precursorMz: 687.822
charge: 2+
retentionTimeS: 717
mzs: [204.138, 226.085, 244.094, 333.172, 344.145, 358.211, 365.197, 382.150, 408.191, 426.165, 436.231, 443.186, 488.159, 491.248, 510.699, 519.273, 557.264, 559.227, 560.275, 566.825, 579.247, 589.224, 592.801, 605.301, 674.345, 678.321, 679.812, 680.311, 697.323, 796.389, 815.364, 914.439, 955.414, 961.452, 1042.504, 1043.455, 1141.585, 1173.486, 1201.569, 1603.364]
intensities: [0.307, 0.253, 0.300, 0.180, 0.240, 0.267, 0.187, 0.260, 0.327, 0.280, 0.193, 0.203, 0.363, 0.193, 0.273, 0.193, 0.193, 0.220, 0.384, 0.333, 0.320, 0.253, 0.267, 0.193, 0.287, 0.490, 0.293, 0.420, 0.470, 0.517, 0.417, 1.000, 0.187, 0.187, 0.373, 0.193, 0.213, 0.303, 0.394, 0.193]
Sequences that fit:
1) SSSAQVHVMDEGK - 99%
Elemental formula: C55H91N17O22S
Monoisotopic mass: 1373.6245 Da
Matched intensity: 50%
Bonds covered: 8 of 12
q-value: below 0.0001
Observed mass: 1373.629 Da
Residues whose order the peaks leave open: M9-D10, G12-K13
Fragment annotation:
- y2, 204.138
- y3, 333.172
- y5, 579.247
- y6, 678.321
- y7, 815.364
- y7 2+, 408.191
- y8, 914.439
- y9, 1042.504
- y10 2+, 557.264
- b6, 560.275
- b7, 697.323
- b8, 796.389
- b3-H2O, 244.094
- b5-H2O, 443.186
- b7-NH3, 680.311
- internal AQVH, 436.231

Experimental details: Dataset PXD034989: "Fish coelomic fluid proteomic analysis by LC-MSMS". Protease used: trypsin. The instrument was timsTOF Pro.